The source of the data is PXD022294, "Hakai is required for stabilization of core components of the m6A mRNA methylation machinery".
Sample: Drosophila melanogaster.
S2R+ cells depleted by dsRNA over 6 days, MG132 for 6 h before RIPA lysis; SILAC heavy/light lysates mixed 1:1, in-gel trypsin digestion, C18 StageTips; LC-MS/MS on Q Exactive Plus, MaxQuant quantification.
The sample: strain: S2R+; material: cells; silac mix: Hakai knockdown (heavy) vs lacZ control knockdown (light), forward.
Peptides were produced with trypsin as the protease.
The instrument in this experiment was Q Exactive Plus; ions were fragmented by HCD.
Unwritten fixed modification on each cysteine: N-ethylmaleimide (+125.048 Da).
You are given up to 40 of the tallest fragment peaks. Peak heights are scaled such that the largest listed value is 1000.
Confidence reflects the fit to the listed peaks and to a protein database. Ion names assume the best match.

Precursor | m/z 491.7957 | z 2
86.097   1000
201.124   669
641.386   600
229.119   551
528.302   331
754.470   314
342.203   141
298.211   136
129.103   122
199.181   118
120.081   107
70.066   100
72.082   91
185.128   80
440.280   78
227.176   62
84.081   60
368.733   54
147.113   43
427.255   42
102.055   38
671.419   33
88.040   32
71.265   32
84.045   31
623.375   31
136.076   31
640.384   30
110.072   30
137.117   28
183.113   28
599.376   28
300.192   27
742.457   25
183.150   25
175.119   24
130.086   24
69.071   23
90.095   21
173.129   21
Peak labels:
m/z 185.128: y_1 +R[Label:13C(6)15N(4)]
m/z 298.211: y_2 +I
m/z 427.255: y_3 +E
m/z 528.302: y_4 +T
m/z 641.386: y_5 +L
m/z 754.470: y_6 +I
m/z 229.119: b_2 +DL
m/z 342.203: b_3 +I
m/z 623.375: y_5-H2O
m/z 368.733: y_6-H2O^2+
m/z 88.040: a_1
m/z 201.124: a_2
m/z 199.181: internal LI-CO
m/z 227.176: internal LI
m/z 84.045: immonium E-H2O
m/z 86.097: immonium L/I
m/z 102.055: immonium E
Top candidate: DLILTEIR[Label:13C(6)15N(4)] (confident)
Chemical formula: C37[13C]6H77N7[15N]4O14
Calculated mass: 981.5734 Da
Explained intensity: 80%
Backbone bonds with an ion: 6 of 7
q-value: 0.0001
Protein match: non-specific serine/threonine protein kinase (Pak3, A0A0B4KGS4)
Position in protein: 333-340
Measured neutral mass: 981.577 Da
Order taken from the database: D1-L2